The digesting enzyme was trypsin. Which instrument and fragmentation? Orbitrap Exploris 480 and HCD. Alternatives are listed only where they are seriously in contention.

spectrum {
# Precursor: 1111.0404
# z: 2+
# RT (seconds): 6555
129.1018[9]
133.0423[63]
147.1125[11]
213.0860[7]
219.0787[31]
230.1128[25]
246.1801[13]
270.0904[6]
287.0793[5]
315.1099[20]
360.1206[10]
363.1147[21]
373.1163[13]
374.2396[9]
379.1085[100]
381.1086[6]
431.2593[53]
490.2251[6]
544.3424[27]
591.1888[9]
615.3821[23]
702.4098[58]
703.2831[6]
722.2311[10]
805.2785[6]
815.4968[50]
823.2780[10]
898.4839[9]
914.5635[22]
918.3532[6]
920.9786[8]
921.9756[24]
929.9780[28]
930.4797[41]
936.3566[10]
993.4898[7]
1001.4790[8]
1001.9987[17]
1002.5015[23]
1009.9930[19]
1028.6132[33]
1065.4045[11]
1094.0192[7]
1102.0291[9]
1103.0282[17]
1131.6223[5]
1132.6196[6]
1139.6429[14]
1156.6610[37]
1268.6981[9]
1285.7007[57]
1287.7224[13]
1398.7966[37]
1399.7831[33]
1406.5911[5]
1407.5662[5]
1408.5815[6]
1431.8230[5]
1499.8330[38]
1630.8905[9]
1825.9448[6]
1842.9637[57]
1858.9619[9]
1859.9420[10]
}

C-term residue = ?
Lysine (K)

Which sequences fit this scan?
M[Oxidation]AC[Carbamidomethyl]PDMTLEQNVLSALGQVK [99%]

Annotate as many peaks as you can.
y1-H2O = 129.1018, imm C(cam) = 133.0423, y1 = 147.1125, PD internal = 213.0860, b2 = 219.0787, y2 = 246.1801, b3-CH4SO = 315.1099, C[Carbamidomethyl]PD internal = 373.1163, y3 = 374.2396, b3 = 379.1085, y4 = 431.2593, y5 = 544.3424, b5 = 591.1888, y6 = 615.3821, y7 = 702.4098, b6 = 722.2311, b7-H2O = 805.2785, y8 = 815.4968, b7 = 823.2780, y9 = 914.5635, b8-H2O = 918.3532, y17 2+ = 921.9756, b8 = 936.3566, y18-NH3 2+ = 993.4898, y18 2+ = 1001.9987, y18 2+ isotope = 1002.5015, y10 = 1028.6132, b9 = 1065.4045, precursor-H2O 2+ = 1102.0291, y11-NH3 = 1139.6429, y11 = 1156.6610, y12-NH3 = 1268.6981, y12 = 1285.7007, y13 = 1398.7966, b12 = 1406.5911, y14 = 1499.8330, y15 = 1630.8905, y17-NH3 = 1825.9448, y17 = 1842.9637

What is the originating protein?
META domain-containing protein (DWX27_03305, A0AAQ0LR04, Bacteroides intestinalis), residues 98 to 117; the same sequence is also encoded elsewhere (other genes: 4).